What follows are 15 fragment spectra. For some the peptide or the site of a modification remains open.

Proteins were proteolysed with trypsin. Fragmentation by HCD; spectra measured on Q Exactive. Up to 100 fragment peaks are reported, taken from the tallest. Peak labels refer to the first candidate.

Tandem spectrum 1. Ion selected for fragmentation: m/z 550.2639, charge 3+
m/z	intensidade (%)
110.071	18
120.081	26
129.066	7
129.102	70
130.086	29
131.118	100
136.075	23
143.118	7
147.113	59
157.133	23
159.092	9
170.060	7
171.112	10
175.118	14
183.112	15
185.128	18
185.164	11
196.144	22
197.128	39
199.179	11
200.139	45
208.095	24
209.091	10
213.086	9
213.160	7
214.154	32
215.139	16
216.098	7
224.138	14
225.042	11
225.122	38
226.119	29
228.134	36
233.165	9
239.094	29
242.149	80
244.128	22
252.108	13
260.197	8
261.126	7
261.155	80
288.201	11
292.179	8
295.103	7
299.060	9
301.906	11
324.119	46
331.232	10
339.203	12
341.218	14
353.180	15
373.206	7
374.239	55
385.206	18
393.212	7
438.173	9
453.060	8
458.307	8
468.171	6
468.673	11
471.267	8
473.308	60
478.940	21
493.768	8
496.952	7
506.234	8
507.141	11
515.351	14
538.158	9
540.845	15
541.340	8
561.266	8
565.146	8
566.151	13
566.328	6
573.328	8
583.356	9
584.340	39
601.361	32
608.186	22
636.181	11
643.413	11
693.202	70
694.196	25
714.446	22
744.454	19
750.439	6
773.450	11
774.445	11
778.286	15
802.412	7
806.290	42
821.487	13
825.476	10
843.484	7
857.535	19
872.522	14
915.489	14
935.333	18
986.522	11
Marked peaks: 147.113: y1+ +K, 261.155: y2+ +N, 374.239: y3+ +L, 473.308: y4+ +V, 601.361: y5+ +Q, 714.446: y6+ +I, 843.484: y7+ +E, 242.149: b2+ +LQ, 339.203: b3+ +P, 507.141: b4+ +D[+52.9115], 636.181: b5+ +E, 693.202: b6+ +G, 806.290: b7+ +I, 935.333: b8+ +E, 129.102: y1-H2O+, 130.086: y1-NH3+, 244.128: y2-NH3+, 584.340: y5-NH3+, 825.476: y7-H2O+, 224.138: b2-H2O+, 225.122: b2-NH3+, 214.154: a2+, 608.186: a5+, 341.218: internal IQV, 565.146: internal PD[+52.9115]EGI
Call: LQPDEGIEIQVLNK, carrying an iron(III) ion in place of three protons (+52.911 Da) at an undetermined site
Confidence in the match: fairly confident

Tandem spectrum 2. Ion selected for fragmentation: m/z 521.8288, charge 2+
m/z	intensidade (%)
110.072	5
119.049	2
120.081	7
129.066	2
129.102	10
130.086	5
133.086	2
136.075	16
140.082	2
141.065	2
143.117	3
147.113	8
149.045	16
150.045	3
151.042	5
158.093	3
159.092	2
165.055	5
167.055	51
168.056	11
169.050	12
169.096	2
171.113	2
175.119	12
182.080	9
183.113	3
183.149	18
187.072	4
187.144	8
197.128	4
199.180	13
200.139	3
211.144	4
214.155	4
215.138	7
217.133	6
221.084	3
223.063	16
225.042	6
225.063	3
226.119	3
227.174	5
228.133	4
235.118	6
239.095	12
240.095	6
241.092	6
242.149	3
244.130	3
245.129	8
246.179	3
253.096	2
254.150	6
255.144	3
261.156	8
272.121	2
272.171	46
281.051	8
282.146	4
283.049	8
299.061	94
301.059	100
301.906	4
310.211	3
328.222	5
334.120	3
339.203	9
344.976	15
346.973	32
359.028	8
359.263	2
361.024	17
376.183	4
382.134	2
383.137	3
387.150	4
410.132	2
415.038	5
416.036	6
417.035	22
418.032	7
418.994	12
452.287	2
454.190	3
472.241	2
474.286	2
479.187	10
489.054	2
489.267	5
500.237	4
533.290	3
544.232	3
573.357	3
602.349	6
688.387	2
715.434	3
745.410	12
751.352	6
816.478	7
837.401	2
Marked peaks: 147.113: y1+ +K, 261.156: y2+ +N, 376.183: y3+ +N[+0.9840], 489.267: y4+ +L, 602.349: y5+ +L, 715.434: y6+ +L, 816.478: y7+ +T, 227.174: b2+ +IL, 328.222: b3+ +T, 129.102: y1-H2O+, 130.086: y1-NH3+, 244.130: y2-NH3+, 472.241: y4-NH3+, 310.211: b3-H2O+, 199.180: a2+
Call: ILTLLLN[+0.9840]NK
Confidence in the match: leaning
Also possible: ILTLLLNN[+0.9840]K (doubtful)

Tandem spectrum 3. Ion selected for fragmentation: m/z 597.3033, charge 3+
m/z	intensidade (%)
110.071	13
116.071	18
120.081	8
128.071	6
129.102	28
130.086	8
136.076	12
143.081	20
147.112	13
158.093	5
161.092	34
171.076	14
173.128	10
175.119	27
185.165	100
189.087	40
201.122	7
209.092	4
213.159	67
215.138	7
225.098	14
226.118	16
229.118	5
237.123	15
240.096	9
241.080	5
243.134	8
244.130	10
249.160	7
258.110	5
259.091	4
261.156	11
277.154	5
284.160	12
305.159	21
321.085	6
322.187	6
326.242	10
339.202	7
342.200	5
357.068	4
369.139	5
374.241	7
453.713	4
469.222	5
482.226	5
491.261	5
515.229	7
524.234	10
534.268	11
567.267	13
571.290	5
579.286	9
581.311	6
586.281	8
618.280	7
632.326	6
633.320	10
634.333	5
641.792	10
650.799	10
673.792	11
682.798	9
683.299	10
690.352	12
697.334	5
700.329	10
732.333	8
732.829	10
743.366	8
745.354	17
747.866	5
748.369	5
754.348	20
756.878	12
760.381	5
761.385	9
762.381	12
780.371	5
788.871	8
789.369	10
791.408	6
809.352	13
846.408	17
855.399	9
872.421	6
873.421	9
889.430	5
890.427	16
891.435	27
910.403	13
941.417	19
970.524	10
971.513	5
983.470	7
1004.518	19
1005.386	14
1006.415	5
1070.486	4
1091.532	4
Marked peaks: 175.119: y1+ +R, 491.261: y5+, 809.352: y8+ +GNM[+15.9949], 910.403: y9+ +T, 524.234: y10++ +H, 618.280: y12++ +TS, 682.798: y13++ +E, 732.333: y14++ +V, 788.871: y15++ +L, 213.159: b2+ +IV, 326.242: b3+ +L, 158.093: y1-NH3+, 237.123: y5-H2O++, 745.354: y8-CH4SO+, 846.408: y9-CH4SO+, 983.470: y10-CH4SO+, 515.229: y10-H2O++, 650.799: y13-CH4SO++, 673.792: y13-H2O++, 700.329: y14-CH4SO++, 756.878: y15-CH4SO++, 780.371: y15-NH3++, 185.165: a2+, 342.200: internal LVE, 110.071: immonium H, 683.299: y13++ isotope, 732.829: y14++ isotope, 789.369: y15++ isotope
Call: IVLVETSHTGNM[+15.9949]GSTAR via the M+1 peak
Confidence in the match: confident

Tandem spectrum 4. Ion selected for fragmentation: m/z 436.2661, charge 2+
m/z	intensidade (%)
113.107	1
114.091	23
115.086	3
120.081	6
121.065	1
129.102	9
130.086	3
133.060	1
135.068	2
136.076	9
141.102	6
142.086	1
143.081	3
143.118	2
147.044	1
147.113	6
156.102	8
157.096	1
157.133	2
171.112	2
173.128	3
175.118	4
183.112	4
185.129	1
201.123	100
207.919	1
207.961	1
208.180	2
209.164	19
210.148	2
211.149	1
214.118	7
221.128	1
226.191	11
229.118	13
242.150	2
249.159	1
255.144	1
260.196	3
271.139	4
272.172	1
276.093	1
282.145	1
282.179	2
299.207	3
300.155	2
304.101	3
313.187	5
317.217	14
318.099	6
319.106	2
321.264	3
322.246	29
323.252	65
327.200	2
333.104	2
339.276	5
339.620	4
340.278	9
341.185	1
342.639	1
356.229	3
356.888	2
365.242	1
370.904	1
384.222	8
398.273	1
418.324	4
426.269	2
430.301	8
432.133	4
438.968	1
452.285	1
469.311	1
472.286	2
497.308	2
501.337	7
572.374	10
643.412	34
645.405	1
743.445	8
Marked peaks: 147.113: y1+ +K, 260.196: y2+ +L, 317.217: y3+ +G, 430.301: y4+ +I, 501.337: y5+ +A, 572.374: y6+ +A, 643.412: y7+ +A, 229.118: b2+ +DI, 300.155: b3+ +A, 129.102: y1-H2O+, 130.086: y1-NH3+, 299.207: y3-H2O+, 282.145: b3-H2O+, 201.123: a2+, 214.118: internal AAA, 242.150: internal AIG, 313.187: internal AAIG, 327.200: internal IAAA
Call: DIAAAIGLK
Confidence in the match: confident

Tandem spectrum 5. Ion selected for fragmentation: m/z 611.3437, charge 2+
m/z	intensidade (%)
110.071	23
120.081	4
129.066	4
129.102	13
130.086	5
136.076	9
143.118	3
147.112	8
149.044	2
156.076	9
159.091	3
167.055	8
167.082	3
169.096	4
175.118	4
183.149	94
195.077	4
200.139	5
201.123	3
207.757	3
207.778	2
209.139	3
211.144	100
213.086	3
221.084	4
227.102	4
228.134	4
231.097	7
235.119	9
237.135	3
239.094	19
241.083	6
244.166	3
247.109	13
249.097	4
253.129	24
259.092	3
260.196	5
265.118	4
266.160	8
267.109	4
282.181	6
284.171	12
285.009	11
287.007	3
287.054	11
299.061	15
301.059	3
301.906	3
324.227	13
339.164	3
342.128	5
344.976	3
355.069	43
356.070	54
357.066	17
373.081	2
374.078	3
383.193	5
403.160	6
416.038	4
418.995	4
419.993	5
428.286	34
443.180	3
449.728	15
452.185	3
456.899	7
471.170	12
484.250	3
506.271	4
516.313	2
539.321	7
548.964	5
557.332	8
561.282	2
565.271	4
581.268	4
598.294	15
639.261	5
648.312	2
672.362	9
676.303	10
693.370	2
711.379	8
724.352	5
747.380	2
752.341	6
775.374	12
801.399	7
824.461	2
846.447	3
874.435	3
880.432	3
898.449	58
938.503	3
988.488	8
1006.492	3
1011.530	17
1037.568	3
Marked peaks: 147.112: y1+ +K, 260.196: y2+ +L, 428.286: y4+ +PA, 557.332: y5+ +E, 801.399: y7+ +ED, 898.449: y8+ +P, 449.728: y8++, 1011.530: y9+ +L, 506.271: y9++, 211.144: b2+ +PI, 324.227: b3+ +L, 129.102: y1-H2O+, 130.086: y1-NH3+, 539.321: y5-H2O+, 880.432: y8-H2O+, 183.149: a2+, 282.181: internal PAL, 342.128: internal PED, 471.170: internal PEDE, 639.261: internal PEDEPA
Call: PILPEDEPALK
Confidence in the match: confident

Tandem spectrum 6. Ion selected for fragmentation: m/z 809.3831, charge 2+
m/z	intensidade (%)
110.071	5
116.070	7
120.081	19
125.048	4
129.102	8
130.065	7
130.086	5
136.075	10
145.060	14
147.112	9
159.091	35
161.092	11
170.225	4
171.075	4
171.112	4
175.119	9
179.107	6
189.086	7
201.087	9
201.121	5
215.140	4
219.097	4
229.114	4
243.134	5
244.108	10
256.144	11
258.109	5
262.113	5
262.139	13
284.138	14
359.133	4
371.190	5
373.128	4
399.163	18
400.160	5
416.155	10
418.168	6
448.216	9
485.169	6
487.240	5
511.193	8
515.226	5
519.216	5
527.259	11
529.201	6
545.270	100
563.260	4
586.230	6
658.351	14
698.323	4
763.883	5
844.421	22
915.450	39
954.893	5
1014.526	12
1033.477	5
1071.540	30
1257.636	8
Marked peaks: 147.112: y1+ +K, 262.139: y2+ +D, 448.216: y3+ +W, 545.270: y4+ +P, 658.351: y5+ +L, 844.421: y7+ +GE, 915.450: y8+ +A, 1014.526: y9+ +V, 1071.540: y10+ +G, 1257.636: y11+ +W, 189.086: b2+ +TS, 129.102: y1-H2O+, 130.086: y1-NH3+, 527.259: y4-H2O+, 171.075: b2-H2O+, 529.201: b5-H2O+, 586.230: b6-H2O+, 161.092: a2+, 171.112: internal VA, 243.134: internal EL, 244.108: internal GW, 256.144: internal PW-CO, 258.109: internal AGE, 284.138: internal PW, 359.133: internal N[+0.9840]GW, 371.190: internal AGEL, 399.163: internal PWD, 416.155: internal N[+0.9840]GWG, 159.091: immonium W
Call: TSN[+0.9840]GWGVAGELPWDK
Confidence in the match: fairly confident

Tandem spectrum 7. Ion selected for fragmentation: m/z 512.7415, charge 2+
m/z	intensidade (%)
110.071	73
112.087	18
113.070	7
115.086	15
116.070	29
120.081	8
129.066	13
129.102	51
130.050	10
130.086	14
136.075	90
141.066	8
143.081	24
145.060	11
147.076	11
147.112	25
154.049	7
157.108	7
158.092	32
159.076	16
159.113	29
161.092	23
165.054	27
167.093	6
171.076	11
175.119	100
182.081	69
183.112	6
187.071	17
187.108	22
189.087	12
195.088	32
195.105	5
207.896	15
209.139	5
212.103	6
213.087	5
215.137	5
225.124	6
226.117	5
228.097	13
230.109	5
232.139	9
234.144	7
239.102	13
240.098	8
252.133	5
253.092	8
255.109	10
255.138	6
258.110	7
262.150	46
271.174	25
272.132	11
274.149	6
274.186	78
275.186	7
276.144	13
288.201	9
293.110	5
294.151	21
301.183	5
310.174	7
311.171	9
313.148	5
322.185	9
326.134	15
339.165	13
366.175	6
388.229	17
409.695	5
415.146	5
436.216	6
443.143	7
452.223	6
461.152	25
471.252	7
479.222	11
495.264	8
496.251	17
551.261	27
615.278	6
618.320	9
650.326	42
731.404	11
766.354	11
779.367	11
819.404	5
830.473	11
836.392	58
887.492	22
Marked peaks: 175.119: y1+ +R, 232.139: y2+ +G, 388.229: y4+ +GV, 551.261: y5+ +M[+31.9898], 650.326: y6+ +V, 779.367: y7+ +E, 836.392: y8+ +G, 189.087: b2+ +ST, 157.108: y1-H2O+, 158.092: y1-NH3+, 409.695: y8-H2O++, 171.076: b2-H2O+, 228.097: b3-H2O+, 161.092: a2+, 112.087: immonium R-NH3
Call: STGEVM[+31.9898]GVGR
Confidence in the match: fairly confident

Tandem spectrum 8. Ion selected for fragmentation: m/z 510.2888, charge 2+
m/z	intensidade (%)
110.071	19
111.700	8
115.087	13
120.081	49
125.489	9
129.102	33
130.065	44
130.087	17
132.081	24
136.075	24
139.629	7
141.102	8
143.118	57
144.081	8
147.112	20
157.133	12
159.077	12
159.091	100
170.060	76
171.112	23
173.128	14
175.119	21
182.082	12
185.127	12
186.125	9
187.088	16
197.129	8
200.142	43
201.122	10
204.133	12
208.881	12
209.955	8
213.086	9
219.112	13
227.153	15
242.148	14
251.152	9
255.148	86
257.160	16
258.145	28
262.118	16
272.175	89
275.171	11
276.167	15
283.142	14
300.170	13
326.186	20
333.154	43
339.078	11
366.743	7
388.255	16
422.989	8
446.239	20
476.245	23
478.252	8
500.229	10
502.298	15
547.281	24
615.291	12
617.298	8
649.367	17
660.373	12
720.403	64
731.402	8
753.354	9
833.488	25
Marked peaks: 147.112: y1+ +K, 275.171: y2+ +Q, 388.255: y3+ +L, 502.298: y4+ +N, 649.367: y5+ +F, 720.403: y6+ +A, 833.488: y7+ +L, 300.170: b2+ +WL, 129.102: y1-H2O+, 130.087: y1-NH3+, 257.160: y2-H2O+, 258.145: y2-NH3+, 615.291: b5-NH3+, 272.175: a2+, 333.154: internal AFN, 446.239: internal LAFN, 120.081: immonium F, 159.091: immonium W
Call: WLAFNLQK
Confidence in the match: tentative
Also possible: WLAFNIQK (tentative)

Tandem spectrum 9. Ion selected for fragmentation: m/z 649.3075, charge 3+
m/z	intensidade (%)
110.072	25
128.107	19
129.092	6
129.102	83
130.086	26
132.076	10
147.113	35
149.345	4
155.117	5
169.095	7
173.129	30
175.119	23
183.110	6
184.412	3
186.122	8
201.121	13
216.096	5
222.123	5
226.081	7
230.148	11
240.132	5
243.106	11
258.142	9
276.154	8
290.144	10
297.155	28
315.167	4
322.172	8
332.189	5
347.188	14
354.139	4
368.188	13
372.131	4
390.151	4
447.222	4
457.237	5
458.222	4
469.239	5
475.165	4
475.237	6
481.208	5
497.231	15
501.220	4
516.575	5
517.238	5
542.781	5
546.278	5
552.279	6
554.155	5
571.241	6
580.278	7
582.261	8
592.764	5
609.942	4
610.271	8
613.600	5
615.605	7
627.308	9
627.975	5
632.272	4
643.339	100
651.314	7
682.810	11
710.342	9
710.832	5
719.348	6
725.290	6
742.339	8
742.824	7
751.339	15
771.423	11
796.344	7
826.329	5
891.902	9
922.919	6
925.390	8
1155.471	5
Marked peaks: 147.113: y1+ +K, 276.154: y2+ +E, 347.188: y3+ +A, 475.237: y4+ +Q, 546.278: y5+ +A, 643.339: y6+ +P, 322.172: y6++, 771.423: y7+ +K, 682.810: y12++, 751.339: y13++ +H, 922.919: y16++ +TNQ, 201.121: b2+ +VT, 315.167: b3+ +N, 580.278: b5+ +QH, 796.344: b7+ +TD, 925.390: b8+ +E, 129.102: y1-H2O+, 130.086: y1-NH3+, 258.142: y2-H2O+, 457.237: y4-H2O+, 458.222: y4-NH3+, 719.348: y13-CH4SO++, 742.339: y13-H2O++, 742.824: y13-NH3++, 183.110: b2-H2O+, 297.155: b3-H2O+, 1155.471: b10-H2O+, 173.129: a2+, 552.279: a5+, 627.308: parent-CH4SO+++, 169.095: internal PA, 216.096: internal TN, 230.148: internal TK, 243.106: internal NQ, 354.139: internal HTD, 368.188: internal PAQA, 481.208: internal TNQH, 497.231: internal PAQAE, 110.072: immonium H
Call: VTNQHTDEM[+15.9949]TKPAQAEK via the M+2 peak
Confidence in the match: fairly confident

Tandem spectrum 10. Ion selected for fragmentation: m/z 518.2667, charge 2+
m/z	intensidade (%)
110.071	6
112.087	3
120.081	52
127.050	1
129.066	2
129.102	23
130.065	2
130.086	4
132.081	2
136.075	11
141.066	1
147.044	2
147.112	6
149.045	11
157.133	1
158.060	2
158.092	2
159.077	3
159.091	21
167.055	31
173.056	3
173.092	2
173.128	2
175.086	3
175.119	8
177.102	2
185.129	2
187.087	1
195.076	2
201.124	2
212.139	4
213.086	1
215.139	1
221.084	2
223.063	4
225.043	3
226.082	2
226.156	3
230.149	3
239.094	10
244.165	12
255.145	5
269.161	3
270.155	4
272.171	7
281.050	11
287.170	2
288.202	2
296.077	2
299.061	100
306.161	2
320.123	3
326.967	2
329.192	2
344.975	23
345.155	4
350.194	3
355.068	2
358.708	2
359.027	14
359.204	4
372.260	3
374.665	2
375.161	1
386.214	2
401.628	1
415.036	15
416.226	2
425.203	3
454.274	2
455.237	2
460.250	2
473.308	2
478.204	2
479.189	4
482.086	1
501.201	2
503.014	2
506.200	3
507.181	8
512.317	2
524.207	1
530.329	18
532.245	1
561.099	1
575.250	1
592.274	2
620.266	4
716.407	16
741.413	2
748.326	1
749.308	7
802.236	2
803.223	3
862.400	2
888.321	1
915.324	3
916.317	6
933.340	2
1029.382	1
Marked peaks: 147.112: y1+ +K, 244.165: y2+ +P, 372.260: y3+ +K, 473.308: y4+ +T, 530.329: y5+ +G, 716.407: y6+ +W, 358.708: y6++, 173.056: b2+ +DG, 320.123: b3+ +F, 506.200: b4+ +W, 129.102: y1-H2O+, 130.086: y1-NH3+, 226.156: y2-H2O+, 512.317: y5-H2O+, 350.194: y6-NH3++, 478.204: a4+, 269.161: internal GTK-H2O, 287.170: internal GTK, 345.155: internal WGT, 120.081: immonium F, 159.091: immonium W
Call: DGFWGTKPK
Confidence in the match: confident

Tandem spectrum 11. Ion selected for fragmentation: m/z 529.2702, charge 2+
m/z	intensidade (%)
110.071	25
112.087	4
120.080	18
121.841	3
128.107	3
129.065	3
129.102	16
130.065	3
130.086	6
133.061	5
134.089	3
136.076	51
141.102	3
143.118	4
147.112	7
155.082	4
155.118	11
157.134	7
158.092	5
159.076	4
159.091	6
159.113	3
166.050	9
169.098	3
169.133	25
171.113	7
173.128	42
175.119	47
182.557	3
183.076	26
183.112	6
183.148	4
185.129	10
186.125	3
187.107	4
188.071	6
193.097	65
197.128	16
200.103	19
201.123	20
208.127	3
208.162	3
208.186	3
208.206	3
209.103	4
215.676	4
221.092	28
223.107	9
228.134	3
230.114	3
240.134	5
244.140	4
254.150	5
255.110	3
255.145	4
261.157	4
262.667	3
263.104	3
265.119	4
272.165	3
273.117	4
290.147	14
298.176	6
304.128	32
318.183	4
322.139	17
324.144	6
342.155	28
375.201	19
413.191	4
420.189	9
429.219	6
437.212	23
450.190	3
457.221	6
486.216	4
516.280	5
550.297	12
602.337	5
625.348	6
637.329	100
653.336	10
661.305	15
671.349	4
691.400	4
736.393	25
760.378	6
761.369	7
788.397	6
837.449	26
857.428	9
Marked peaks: 175.119: y1+ +R, 290.147: y2+ +N[+0.9840], 437.212: y3+ +F, 550.297: y4+ +I, 637.329: y5+ +S, 736.393: y6+ +V, 837.449: y7+ +T, 221.092: b2+ +GY, 322.139: b3+ +T, 158.092: y1-NH3+, 273.117: y2-NH3+, 420.189: y3-NH3+, 304.128: b3-H2O+, 193.097: a2+, 159.113: internal VS-CO, 169.098: internal VS-H2O, 173.128: internal TV-CO, 183.112: internal TV-H2O, 187.107: internal VS, 201.123: internal TV, 261.157: internal IF, 263.104: internal FN[+0.9840], 265.119: internal YT, 112.087: immonium R-NH3, 120.080: immonium F, 136.076: immonium Y
Call: GYTVSIFN[+0.9840]R
Confidence in the match: confident

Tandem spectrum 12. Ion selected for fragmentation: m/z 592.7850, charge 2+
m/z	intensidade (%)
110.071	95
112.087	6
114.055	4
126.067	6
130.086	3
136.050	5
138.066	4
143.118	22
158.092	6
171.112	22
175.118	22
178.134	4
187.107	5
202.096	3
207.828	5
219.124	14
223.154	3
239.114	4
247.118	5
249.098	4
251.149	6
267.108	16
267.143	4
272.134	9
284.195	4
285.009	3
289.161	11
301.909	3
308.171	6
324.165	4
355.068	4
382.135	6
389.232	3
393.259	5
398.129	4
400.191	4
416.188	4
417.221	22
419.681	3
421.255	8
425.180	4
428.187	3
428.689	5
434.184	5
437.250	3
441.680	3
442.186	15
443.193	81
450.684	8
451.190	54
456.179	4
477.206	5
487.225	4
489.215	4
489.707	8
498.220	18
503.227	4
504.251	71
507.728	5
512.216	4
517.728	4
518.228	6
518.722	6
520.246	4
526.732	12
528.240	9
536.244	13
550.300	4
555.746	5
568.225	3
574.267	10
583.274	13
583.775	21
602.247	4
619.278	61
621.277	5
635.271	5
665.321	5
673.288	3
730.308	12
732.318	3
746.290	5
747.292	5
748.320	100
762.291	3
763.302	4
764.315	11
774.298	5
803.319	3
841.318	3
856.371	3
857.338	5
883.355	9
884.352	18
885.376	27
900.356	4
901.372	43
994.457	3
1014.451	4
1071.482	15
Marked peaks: none made
Call: unidentified

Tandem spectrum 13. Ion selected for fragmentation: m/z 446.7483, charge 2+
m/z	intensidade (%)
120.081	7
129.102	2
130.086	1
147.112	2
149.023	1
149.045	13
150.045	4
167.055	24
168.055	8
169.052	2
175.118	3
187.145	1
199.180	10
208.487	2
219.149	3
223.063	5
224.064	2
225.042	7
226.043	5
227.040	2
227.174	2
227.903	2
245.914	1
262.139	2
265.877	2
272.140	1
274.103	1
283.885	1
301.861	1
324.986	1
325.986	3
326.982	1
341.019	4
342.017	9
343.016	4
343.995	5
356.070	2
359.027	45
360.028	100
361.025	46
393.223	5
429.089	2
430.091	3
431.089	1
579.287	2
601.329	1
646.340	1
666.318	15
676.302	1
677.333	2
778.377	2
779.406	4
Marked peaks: 175.118: y1+ +R, 393.223: y3+ +FA, 579.287: y5+ +AD, 666.318: y6+ +S, 779.406: y7+ +L, 227.174: b2+ +IL, 199.180: a2+, 120.081: immonium F
Call: ILSADFAR
Confidence in the match: leaning

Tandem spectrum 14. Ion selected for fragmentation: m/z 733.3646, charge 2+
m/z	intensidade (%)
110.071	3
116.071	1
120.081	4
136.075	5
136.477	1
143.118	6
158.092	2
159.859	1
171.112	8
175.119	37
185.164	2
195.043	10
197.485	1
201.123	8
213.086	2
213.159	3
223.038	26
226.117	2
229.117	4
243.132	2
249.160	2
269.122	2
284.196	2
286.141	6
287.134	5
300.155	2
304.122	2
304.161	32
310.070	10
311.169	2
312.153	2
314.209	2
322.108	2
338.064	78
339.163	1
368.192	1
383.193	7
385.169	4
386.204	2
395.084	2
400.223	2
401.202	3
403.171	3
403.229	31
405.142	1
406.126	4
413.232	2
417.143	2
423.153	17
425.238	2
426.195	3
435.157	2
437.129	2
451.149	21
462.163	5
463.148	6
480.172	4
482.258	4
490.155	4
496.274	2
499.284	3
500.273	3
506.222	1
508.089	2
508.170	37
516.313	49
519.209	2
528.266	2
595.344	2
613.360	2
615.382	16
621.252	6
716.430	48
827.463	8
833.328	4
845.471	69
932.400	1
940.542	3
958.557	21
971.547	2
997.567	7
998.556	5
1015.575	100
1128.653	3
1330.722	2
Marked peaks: 175.119: y1+ +R, 304.161: y2+ +E, 403.229: y3+ +V, 516.313: y4+ +I, 615.382: y5+ +V, 716.430: y6+ +T, 845.471: y7+ +E, 958.557: y8+ +L, 1015.575: y9+ +G, 1128.653: y10+ +L, 223.038: b2+ +C[+47.9847]A, 338.064: b3+ +D, 451.149: b4+ +L, 508.170: b5+ +G, 621.252: b6+ +L, 158.092: y1-NH3+, 287.134: y2-NH3+, 386.204: y3-NH3+, 499.284: y4-NH3+, 827.463: y7-H2O+, 940.542: y8-H2O+, 997.567: y9-H2O+, 998.556: y9-NH3+, 490.155: b5-H2O+, 833.328: b8-H2O+, 932.400: b9-H2O+, 195.043: a2+, 310.070: a3+, 423.153: a4+, 480.172: a5+, 143.118: internal LG-CO, 171.112: internal LG, 185.164: internal VI-CO, 201.123: internal TV, 213.159: internal VI, 229.117: internal DL, 243.132: internal LE, 284.196: internal LGL, 286.141: internal DLG, 300.155: internal ADL, 314.209: internal TVI, 401.202: internal GLET
Call: C[+47.9847]ADLGLETVIVER
Confidence in the match: tentative
Also possible: C[+47.9847]ADLGLETVLVER (tentative)

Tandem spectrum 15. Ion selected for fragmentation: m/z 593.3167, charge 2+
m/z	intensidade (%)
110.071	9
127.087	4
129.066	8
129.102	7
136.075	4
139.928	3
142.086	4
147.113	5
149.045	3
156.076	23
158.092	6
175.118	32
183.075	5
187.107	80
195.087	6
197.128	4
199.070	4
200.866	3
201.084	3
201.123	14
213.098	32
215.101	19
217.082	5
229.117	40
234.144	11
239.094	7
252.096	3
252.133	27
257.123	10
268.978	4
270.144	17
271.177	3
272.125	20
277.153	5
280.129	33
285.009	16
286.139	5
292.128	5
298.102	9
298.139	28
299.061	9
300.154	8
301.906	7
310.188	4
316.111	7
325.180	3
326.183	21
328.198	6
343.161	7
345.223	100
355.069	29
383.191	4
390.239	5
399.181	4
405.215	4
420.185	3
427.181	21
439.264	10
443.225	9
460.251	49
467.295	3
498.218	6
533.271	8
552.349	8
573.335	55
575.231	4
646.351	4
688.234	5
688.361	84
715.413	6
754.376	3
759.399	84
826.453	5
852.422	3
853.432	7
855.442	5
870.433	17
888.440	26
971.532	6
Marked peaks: 156.076: y1+ +H, 213.098: y2+ +G, 326.183: y3+ +I, 439.264: y4+ +I, 552.349: y5+ +I, 715.413: y6+ +Y, 971.532: y9+ +GAQ, 215.101: b2+ +DV, 272.125: b3+ +G, 343.161: b4+ +A, 195.087: y2-H2O+, 826.453: y7-NH3+, 187.107: a2+, 257.123: internal GAQ, 390.239: internal YII, 405.215: internal QYI, 420.185: internal GAQY, 110.071: immonium H, 136.075: immonium Y
Call: DVGAQYIIIGH
Confidence in the match: confident